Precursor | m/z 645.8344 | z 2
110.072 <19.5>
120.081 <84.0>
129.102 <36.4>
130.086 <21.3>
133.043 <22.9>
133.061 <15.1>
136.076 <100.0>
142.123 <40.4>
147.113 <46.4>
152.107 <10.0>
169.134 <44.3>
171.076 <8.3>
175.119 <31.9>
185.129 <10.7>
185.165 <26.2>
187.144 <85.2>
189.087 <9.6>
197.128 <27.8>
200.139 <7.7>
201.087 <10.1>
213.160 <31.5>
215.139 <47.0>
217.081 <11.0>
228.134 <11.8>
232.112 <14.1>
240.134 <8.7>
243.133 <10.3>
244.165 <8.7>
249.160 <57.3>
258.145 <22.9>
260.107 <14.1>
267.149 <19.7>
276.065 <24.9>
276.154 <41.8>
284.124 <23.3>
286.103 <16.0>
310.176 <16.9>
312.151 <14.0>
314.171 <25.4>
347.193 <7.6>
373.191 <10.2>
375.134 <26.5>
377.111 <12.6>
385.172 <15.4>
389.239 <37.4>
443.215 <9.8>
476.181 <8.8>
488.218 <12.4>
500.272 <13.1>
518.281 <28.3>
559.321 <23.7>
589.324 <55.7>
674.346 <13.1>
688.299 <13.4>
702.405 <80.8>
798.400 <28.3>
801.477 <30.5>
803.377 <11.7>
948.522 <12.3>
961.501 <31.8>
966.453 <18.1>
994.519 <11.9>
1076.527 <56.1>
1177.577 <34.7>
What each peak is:
  147.113 y1
  276.154 y2
  389.239 y3
  518.281 y4
  589.324 y5
  702.405 y6
  801.477 y7
  961.501 y8
  1076.527 y9
  1177.577 y10
  215.139 b2
  129.102 y1-H2O
  130.086 y1-NH3
  258.145 y2-H2O
  500.272 y4-H2O
  197.128 b2-H2O
  187.144 a2
  185.129 internal LA
  185.165 internal VL-CO
  189.087 internal TD-CO
  201.087 internal AE
  213.160 internal VL
  217.081 internal TD
  232.112 internal C(cam)V-CO
  243.133 internal EL
  260.107 internal C(cam)V
  276.065 internal DC(cam)
  314.171 internal LAE
  373.191 internal C(cam)VL
  375.134 internal DC(cam)V
  377.111 internal TDC(cam)
  443.215 internal AELE
  476.181 internal TDC(cam)V
  488.218 internal DC(cam)VL
  133.043 immonium C(cam)
Rank 1: ITDC(cam)VLAELEK
Confidence in the match: high, 99%
Alternatives: nothing close
Elemental formula: C55H95N13O20S; Mass error: +0.4 ppm; Matched intensity: 59%; Bonds covered: 10 of 10; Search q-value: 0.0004; Observed mass: 1289.654 Da; Specificity: one end was not made by the enzyme; Order not fixed by the main ion series: none

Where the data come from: Organisms in this study: Spodoptera frugiperda and Trichoplusia ni. Experimental condition: strain: Sf21; material: cells; extract: tryptic peptides, high pH reversed-phase prefractionated; method: MaxQuant Andromeda peak list, HCD FTMS. The proteins were cleaved with trypsin. Peaks come from MaxQuant's processed lists, in which most multiply charged fragments are given as 1+.